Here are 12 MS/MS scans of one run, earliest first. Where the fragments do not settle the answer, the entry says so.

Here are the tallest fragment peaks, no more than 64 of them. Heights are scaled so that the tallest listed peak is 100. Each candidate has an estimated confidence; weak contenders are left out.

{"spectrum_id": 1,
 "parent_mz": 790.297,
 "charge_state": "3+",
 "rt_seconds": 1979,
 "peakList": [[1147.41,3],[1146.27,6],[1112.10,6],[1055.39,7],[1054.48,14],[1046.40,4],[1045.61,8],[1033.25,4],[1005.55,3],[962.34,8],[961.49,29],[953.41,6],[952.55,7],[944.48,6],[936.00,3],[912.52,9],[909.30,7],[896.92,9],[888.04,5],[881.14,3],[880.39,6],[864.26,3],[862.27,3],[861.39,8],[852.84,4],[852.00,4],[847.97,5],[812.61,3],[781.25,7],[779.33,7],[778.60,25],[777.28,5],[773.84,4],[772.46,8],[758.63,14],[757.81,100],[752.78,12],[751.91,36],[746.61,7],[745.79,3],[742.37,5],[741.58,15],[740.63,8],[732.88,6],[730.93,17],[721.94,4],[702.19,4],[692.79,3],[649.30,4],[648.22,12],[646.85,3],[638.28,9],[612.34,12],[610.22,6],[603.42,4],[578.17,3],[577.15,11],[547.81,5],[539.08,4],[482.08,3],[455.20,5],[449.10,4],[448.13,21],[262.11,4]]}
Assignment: HQSEQGNQGQES[+79.9663]DSEAEGEDK
Certainty: strong, 90%
Close rivals: HQSEQGNQGQESDS[+79.9663]EAEGEDK - very weak, 10%
Too few site-determining ions to place the modification firmly.
Peak annotations for the leading candidate: {"262.11": "y2 +DK", "448.13": "y4 +GE", "577.15": "y5 +E", "648.22": "y6 +A", "777.28": "y7 +E", "864.26": "y8 +S", "1146.27": "y10 +S[+79.9663]D", "638.28": "y11^2+ +E", "702.19": "y12^2+ +Q", "730.93": "y13^2+ +G", "880.39": "y16^2+ +GNQ", "944.48": "y17^2+ +Q", "482.08": "b4", "610.22": "b5 +Q", "781.25": "b7 +GN", "909.30": "b8 +Q", "547.81": "b10^2+ +GQ", "612.34": "b11^2+ +E", "861.39": "b15^2+", "896.92": "b16^2+ +A", "961.49": "b17^2+ +E", "1054.48": "b19^2+ +GE", "745.79": "y14-H3PO4^2+", "646.85": "b12-H3PO4^2+", "847.97": "b16-H3PO4^2+", "912.52": "b17-H3PO4^2+", "1005.55": "b19-H3PO4^2+", "757.81": "precursor-H3PO4^3+", "449.10": "y4 13C", "578.17": "y5 13C", "1147.41": "y10 13C"}

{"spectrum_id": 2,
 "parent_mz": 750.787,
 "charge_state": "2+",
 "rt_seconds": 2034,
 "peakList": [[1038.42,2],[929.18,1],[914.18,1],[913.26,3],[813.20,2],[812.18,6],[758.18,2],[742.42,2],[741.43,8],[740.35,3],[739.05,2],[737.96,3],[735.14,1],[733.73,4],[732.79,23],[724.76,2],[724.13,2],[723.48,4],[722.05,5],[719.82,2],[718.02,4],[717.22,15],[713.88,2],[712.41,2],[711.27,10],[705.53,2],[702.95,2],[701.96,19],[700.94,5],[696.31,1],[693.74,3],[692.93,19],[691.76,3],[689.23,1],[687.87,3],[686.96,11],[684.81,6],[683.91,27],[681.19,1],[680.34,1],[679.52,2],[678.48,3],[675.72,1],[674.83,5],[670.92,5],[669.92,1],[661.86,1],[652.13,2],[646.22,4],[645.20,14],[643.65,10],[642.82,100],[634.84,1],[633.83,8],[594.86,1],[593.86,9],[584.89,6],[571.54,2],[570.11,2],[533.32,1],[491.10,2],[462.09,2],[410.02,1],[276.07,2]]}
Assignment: ESPGGC[+57.0215]TS[+79.9663]PGSQEK
Certainty: very strong, 98%
Peak annotations: {"491.10": "y4", "645.20": "y6 +PG", "812.18": "y7 +S[+79.9663]", "913.26": "y8 +T", "642.82": "y12^2+", "593.86": "y12-H3PO4^2+", "633.83": "y12-H2O^2+", "701.96": "precursor-H3PO4^2+", "646.22": "y6 13C", "813.20": "y7 13C", "914.18": "y8 13C"}

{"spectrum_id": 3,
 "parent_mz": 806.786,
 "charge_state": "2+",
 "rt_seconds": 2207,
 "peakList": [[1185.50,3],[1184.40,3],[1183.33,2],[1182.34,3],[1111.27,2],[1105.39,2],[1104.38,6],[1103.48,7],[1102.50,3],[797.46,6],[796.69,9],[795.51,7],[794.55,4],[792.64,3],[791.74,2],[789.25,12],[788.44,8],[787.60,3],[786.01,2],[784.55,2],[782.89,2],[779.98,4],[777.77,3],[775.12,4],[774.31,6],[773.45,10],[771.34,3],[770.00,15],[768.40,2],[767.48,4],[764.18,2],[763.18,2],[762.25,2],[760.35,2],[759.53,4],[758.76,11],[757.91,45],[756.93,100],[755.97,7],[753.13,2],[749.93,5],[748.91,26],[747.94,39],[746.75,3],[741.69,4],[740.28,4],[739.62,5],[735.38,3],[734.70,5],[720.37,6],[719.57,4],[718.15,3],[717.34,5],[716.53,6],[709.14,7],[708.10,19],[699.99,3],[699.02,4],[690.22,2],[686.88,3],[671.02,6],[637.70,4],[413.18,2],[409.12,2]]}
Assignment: ETTVAS[+79.9663]DS[+79.9663]EEEAGK
Certainty: very weak, 25%
Close rivals: ETT[+79.9663]VAS[+79.9663]DSEEEAGK - very weak, 20%; ET[+79.9663]TVAS[+79.9663]DSEEEAGK - very weak, 15%; ETT[+79.9663]VASDS[+79.9663]EEEAGK - very weak, 15%; other - very weak, 25%
Too few site-determining ions to place the modification firmly.
Peak annotations for the leading candidate: {"1182.34": "y10", "413.18": "b4-H2O"}

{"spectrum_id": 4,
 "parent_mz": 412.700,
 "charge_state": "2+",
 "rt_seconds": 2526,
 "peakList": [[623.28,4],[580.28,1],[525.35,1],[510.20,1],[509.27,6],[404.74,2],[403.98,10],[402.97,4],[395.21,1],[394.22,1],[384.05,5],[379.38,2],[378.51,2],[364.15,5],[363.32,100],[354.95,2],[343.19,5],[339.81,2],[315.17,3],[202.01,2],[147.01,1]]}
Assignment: SNS[+79.9663]LPVK
Certainty: strong, 90%
Peak annotations: {"343.19": "y3 +PVK", "623.28": "y5 +S[+79.9663]L", "525.35": "y5-H3PO4", "384.05": "b4-H3PO4", "580.28": "b6-H3PO4", "363.32": "precursor-H3PO4^2+", "403.98": "precursor-H2O^2+"}

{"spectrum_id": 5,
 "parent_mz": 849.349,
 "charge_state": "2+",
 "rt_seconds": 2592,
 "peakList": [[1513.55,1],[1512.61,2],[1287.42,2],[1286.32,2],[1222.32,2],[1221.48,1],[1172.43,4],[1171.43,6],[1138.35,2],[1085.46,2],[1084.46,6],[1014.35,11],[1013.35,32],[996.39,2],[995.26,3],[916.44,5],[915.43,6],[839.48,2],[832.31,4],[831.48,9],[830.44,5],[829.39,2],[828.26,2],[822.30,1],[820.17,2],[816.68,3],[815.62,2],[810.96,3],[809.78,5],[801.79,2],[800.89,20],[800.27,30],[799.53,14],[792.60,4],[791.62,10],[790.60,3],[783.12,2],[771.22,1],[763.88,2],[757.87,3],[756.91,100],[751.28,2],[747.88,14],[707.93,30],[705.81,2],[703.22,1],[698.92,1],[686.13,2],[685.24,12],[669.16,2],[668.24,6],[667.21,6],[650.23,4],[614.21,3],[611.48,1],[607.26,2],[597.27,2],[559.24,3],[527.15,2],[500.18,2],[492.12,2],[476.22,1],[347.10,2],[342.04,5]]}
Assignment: NAPEDSAPSGS[+79.9663]EESLK
Certainty: moderate, 75%
Close rivals: NAPEDSAPS[+79.9663]GSEESLK - very weak, 25%
Too few site-determining ions to place the modification firmly.
Peak annotations for the leading candidate: {"476.22": "y4", "1013.35": "y9", "1084.46": "y10 +A", "1171.43": "y11 +S", "756.91": "y14^2+ +PED", "527.15": "b5", "614.21": "b6 +S", "685.24": "b7 +A", "915.43": "y9-H3PO4", "707.93": "y14-H3PO4^2+", "747.88": "y14-H2O^2+", "667.21": "b7-H2O", "668.24": "b7-NH3", "800.27": "precursor-H3PO4^2+", "669.16": "b7-NH3 13C", "686.13": "b7 13C", "1014.35": "y9 13C", "1085.46": "y10 13C", "1172.43": "y11 13C"}

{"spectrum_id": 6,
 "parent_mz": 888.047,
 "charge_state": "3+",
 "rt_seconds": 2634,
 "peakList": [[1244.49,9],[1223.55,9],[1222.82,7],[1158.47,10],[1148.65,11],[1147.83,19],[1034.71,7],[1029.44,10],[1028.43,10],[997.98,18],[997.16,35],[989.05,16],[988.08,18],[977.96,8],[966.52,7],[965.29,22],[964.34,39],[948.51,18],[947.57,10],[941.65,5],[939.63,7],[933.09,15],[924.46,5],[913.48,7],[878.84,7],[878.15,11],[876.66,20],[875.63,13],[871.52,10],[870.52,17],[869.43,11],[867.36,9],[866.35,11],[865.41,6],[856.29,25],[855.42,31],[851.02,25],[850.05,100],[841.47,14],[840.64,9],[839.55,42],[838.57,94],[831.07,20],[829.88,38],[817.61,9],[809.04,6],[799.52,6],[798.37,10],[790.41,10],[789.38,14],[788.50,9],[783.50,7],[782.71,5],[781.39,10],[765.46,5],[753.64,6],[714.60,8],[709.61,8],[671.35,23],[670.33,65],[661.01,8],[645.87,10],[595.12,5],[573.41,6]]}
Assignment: SNS[+79.9663]PENRVPTQQSEDDQPPEEAK
Certainty: moderate, 80%
Close rivals: S[+79.9663]NSPENRVPTQQSEDDQPPEEAK - very weak, 20%
Too few site-determining ions to place the modification firmly.
Peak annotations for the leading candidate: {"573.41": "y5", "670.33": "y6 +P", "798.37": "y7 +Q", "913.48": "y8 +D", "1028.43": "y9 +D", "1244.49": "y11 +SE", "850.05": "y15^2+", "1034.71": "y18^2+ +NRV", "1147.83": "y20^2+ +PE", "765.46": "y20^3+", "595.12": "b5", "865.41": "b7 +NR", "964.34": "b8 +V", "645.87": "b11^2+ +PTQ", "753.64": "b13^2+ +QS", "875.63": "b15^2+ +ED", "933.09": "b16^2+ +D", "997.16": "b17^2+ +Q", "1158.47": "b20^2+ +PPE", "781.39": "y7-NH3", "661.01": "b12-H3PO4^2+", "988.08": "b17-H2O^2+", "866.35": "b8-H3PO4 or b15-H2O^2+", "855.42": "precursor-H3PO4^3+", "671.35": "y6 13C", "799.52": "y7 13C", "965.29": "b8 13C"}

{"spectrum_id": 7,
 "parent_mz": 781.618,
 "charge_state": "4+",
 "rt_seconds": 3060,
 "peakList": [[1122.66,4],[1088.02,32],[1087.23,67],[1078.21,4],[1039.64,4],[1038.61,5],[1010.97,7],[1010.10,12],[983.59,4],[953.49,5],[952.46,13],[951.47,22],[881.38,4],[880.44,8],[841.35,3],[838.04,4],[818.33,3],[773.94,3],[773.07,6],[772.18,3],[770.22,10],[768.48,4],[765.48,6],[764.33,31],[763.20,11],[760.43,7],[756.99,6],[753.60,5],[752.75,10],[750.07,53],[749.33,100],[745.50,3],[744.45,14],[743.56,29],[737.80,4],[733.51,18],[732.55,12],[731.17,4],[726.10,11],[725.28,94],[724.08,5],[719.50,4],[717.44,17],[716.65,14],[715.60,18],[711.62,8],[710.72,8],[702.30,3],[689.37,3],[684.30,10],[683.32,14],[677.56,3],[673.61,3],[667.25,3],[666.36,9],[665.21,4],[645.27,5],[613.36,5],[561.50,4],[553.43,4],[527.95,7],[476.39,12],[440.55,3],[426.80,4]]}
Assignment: KAEAAAAPAVAPGPAQPGHVS[+79.9663]PTPATTS[+79.9663]PGEK
Certainty: weak, 45%
Close rivals: KAEAAAAPAVAPGPAQPGHVS[+79.9663]PT[+79.9663]PATTSPGEK - very weak, 25%; KAEAAAAPAVAPGPAQPGHVSPT[+79.9663]PATTS[+79.9663]PGEK - very weak, 5%; other - very weak, 25%
Too few site-determining ions to place the modification firmly.
Peak annotations for the leading candidate: {"1010.10": "y19^2+", "1087.23": "y21^2+ +PG", "725.28": "y21^3+", "1122.66": "y22^2+ +A", "613.36": "b7", "880.44": "b10 +PAV", "951.47": "b11 +A", "476.39": "b11^2+", "750.07": "b17^2+", "764.33": "y15-H3PO4^2+ or b9-NH3", "881.38": "b10 13C", "952.46": "b11 13C"}

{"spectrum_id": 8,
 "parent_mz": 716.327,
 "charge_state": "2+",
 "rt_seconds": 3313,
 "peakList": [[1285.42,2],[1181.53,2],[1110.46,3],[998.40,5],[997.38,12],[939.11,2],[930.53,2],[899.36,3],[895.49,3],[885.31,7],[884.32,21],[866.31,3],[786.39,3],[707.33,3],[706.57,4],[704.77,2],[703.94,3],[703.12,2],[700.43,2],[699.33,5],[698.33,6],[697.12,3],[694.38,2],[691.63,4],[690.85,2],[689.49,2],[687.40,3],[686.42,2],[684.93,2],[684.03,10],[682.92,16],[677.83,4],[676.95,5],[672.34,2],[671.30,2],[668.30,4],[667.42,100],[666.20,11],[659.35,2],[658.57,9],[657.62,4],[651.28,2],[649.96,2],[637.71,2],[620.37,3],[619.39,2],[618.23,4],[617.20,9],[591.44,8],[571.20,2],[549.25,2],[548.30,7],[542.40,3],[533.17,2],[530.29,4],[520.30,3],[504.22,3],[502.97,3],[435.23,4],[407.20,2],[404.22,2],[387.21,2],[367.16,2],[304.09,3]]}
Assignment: YSALLS[+79.9663]PSEQEK
Certainty: strong, 95%
Peak annotations: {"404.22": "y3 +QEK", "620.37": "y5 +SE", "884.32": "y7 +S[+79.9663]P", "997.38": "y8 +L", "1110.46": "y9 +L", "591.44": "y10^2+ +A", "435.23": "b4", "548.30": "b5 +L", "786.39": "y7-H3PO4", "866.31": "y7-H2O", "542.40": "y10-H3PO4^2+", "304.09": "b3-H2O", "530.29": "b5-H2O", "617.20": "b6-H3PO4", "930.53": "b9-H3PO4", "407.20": "a4", "520.30": "a5", "687.40": "a6", "667.42": "precursor-H3PO4^2+", "549.25": "b5 13C", "618.23": "b6-H3PO4 13C", "885.31": "y7 13C", "998.40": "y8 13C"}

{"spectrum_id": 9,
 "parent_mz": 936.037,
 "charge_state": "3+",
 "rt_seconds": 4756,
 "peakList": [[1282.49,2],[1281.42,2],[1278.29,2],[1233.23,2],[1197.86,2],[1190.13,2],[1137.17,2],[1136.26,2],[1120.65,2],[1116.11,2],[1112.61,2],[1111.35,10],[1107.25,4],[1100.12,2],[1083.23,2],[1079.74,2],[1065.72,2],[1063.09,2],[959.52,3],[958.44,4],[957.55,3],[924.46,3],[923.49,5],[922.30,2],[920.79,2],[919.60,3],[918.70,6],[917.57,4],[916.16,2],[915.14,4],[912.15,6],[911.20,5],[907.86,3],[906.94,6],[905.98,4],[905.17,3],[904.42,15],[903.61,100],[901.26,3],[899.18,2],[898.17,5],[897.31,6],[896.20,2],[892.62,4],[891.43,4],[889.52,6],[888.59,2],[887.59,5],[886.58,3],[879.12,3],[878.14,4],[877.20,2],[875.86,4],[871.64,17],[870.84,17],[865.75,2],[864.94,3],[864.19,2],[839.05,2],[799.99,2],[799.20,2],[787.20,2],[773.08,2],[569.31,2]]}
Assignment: GRADGDWDDQEVLDYFS[+79.9663]DKES[+79.9663]AK
Certainty: weak, 60%
Close rivals: GRADGDWDDQEVLDY[+79.9663]FSDKES[+79.9663]AK - very weak, 15%; GRADGDWDDQEVLDY[+79.9663]FS[+79.9663]DKESAK - very weak, 10%
Too few site-determining ions to place the modification firmly.
Peak annotations for the leading candidate: {"903.61": "precursor-H3PO4^3+"}

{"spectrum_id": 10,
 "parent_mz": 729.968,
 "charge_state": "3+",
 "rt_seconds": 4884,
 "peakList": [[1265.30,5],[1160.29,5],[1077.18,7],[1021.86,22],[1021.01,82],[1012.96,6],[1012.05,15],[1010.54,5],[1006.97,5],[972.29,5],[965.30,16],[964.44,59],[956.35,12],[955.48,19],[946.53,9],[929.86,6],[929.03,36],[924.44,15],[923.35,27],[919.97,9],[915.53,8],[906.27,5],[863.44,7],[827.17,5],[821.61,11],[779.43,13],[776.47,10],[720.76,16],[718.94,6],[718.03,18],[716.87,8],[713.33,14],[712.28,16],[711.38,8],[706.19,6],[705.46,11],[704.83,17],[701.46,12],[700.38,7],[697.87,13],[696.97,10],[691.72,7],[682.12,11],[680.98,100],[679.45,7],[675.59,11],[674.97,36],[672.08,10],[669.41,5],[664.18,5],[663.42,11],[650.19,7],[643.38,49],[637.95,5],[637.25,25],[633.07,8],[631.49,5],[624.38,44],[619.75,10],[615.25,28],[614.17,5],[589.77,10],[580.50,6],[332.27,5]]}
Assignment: EAAGGNDS[+79.9663]S[+79.9663]GATSPINPAVALE
Certainty: moderate, 75%
Close rivals: EAAGGNDS[+79.9663]SGAT[+79.9663]SPINPAVALE - very weak, 5%; other - very weak, 20%
Too few site-determining ions to place the modification firmly.
Peak annotations for the leading candidate: {"332.27": "y3 +ALE", "923.35": "y9", "1010.54": "y10 +S", "615.25": "b7", "1077.18": "b11", "589.77": "b12^2+ +T", "1265.30": "b13 +S", "929.03": "b19^2+", "964.44": "b20^2+ +A", "1021.01": "b21^2+ +L", "1160.29": "b12-H2O", "624.38": "b13-H2O^2+", "919.97": "b19-H2O^2+", "915.53": "b20-H3PO4^2+", "955.48": "b20-H2O^2+", "1012.05": "b21-H2O^2+", "633.07": "b13^2+ or b14-H3PO4^2+", "924.44": "y9 13C"}

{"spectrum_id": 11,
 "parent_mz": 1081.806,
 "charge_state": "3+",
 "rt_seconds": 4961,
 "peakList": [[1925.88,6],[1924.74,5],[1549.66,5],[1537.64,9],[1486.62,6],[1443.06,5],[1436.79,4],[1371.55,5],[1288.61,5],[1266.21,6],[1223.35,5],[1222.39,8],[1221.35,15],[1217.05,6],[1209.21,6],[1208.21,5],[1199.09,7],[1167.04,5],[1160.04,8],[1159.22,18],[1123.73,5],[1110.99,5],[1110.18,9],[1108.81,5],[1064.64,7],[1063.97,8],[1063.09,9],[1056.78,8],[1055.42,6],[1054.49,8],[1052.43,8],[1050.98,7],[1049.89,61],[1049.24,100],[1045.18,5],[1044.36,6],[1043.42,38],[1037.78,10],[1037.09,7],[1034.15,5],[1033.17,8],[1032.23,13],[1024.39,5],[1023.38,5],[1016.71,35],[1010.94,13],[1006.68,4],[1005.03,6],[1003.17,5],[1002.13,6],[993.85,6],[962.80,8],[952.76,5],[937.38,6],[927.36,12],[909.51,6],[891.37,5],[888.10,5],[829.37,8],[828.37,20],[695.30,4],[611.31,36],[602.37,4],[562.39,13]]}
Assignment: ATTPQLTDVSEDLDQQS[+79.9663]LPS[+79.9663]EPEEALNR
Certainty: moderate, 75%
Close rivals: ATTPQLTDVS[+79.9663]EDLDQQSLPS[+79.9663]EPEEALNR - very weak, 10%
Too few site-determining ions to place the modification firmly.
Peak annotations for the leading candidate: {"602.37": "y5", "1221.35": "y10", "611.31": "y10^2+", "1266.21": "y21^2+", "927.36": "b9", "1371.55": "b13", "1486.62": "b14 +D", "562.39": "y10-H3PO4^2+", "888.10": "y15-H3PO4^2+", "1002.13": "y17-H3PO4^2+", "1110.18": "y19-H3PO4^2+", "1217.05": "y21-H3PO4^2+", "1436.79": "y25-H3PO4^2+", "1537.64": "y27-H3PO4^2+", "695.30": "b7-H2O", "909.51": "b9-H2O", "1924.74": "b18-H3PO4", "962.80": "b18-H3PO4^2+", "828.37": "y7 or b8", "1049.24": "precursor-H3PO4^3+", "1222.39": "y10 13C", "1925.88": "b18-H3PO4 13C"}

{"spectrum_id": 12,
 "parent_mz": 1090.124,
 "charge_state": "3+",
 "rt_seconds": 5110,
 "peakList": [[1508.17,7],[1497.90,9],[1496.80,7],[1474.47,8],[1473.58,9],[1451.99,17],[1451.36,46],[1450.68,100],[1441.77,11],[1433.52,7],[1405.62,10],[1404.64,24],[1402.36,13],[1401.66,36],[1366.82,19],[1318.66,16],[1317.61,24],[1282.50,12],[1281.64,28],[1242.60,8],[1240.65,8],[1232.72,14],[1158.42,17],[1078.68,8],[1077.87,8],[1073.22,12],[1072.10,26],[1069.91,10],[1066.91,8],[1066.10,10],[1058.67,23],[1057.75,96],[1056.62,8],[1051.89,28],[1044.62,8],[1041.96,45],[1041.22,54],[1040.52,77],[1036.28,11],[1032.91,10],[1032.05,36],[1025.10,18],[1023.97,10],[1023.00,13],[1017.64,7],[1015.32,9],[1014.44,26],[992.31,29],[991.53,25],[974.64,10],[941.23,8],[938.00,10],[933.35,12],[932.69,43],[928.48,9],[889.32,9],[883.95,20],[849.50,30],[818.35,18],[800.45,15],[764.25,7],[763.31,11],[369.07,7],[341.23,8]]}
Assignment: AALIPAGLSDGQFYS[+79.9663]PPESEAGS[+79.9663]EEEAEEK
Certainty: strong, 85%
Close rivals: other - very weak, 15%
Peak annotations: {"1158.42": "y10", "849.50": "y15^2+", "932.69": "y16^2+ +S[+79.9663]", "1014.44": "y17^2+ +Y", "1281.64": "y22^2+", "1366.82": "y24^2+ +GL", "1402.36": "y25^2+ +A", "1450.68": "y26^2+ +P", "369.07": "b4", "1404.64": "b14", "991.53": "b19^2+", "800.45": "y15-H3PO4^2+", "1232.72": "y22-H3PO4^2+", "1317.61": "y24-H3PO4^2+", "1441.77": "y26-H2O^2+", "341.23": "a4", "1057.75": "precursor-H3PO4^3+"}

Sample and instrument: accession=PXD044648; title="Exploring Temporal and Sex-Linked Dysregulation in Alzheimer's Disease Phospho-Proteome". Sample from Mus musculus. Global hippocampal phosphoproteome profiling of the 5XFAD familial Alzheimer's disease mouse model versus wild-type mice across three ages (three, six and nine months) with equal numbers of males and females. These runs belong to the nine-month time point. Experimental condition: material: hippocampus; time: 9 months of age; extract: TiO2-enriched phosphopeptides. Digested with trypsin. Recorded with CID fragmentation (instrument: LTQ Orbitrap Elite). Fragment masses are of low resolution, good to about 0.5 m/z.